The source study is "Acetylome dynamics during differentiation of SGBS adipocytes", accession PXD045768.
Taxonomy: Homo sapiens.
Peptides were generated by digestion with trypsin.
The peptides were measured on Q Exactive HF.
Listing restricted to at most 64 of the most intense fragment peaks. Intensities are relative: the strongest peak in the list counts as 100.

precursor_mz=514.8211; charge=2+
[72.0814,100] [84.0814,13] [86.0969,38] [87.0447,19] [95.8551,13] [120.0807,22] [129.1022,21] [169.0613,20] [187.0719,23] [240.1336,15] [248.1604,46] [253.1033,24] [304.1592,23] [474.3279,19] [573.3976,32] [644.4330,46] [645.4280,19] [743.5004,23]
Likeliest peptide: EGVVAVLLTK
Conf.: 0.99
Monoisotopic mass: 1027.6277 Da; Error: -0.1 ppm; Backbone bonds with an ion: 6 of 9; From protein: Fatty acid synthase (FASN, P49327); Observed mass: 1027.628 Da; Cleavage: one end was not made by the enzyme; Order not fixed by the main ion series: E1-G2, T9-K10
Fragment matches: 248.1604 [y2], 474.3279 [y4], 573.3976 [y5], 644.4330 [y6], 743.5004 [y7], 187.0719 [b2], 129.1022 [y1-H2O], 169.0613 [b2-H2O], 72.0814 [imm(V)], 84.0814 [imm(K-NH3)], 86.0969 [imm(L/I)]